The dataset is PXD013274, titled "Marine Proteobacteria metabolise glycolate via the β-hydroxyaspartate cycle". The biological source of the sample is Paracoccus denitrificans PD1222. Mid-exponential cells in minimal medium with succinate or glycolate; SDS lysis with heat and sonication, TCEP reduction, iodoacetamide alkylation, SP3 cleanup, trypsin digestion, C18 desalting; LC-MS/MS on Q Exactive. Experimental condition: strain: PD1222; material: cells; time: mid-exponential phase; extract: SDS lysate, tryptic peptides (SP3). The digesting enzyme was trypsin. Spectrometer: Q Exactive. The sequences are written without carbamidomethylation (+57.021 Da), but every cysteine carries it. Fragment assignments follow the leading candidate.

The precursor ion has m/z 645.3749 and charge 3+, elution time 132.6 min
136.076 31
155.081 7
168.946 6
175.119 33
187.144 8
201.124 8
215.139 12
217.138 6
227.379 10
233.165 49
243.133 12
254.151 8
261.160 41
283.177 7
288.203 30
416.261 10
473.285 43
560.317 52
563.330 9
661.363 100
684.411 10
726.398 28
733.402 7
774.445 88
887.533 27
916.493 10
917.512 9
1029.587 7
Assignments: 136.076 imm. Y, 155.081 GP internal, 175.119 y1, 187.144 LT-CO internal, 201.124 SL internal, 215.139 LT internal, 233.165 a2, 254.151 PGV internal, 261.160 b2, 288.203 y2, 416.261 y3, 473.285 y4, 560.317 y5, 661.363 y6, 684.411 b7, 774.445 y7, 887.533 y8, 916.493 b9-H2O, 1029.587 b10-H2O
Interpretation: LFLGPGVYSLILTSGQIR (99%)
PTMs: none; Error: -0.4 ppm; Cleavages seen: 10 of 17; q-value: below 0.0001; Neutral mass: 1933.103 Da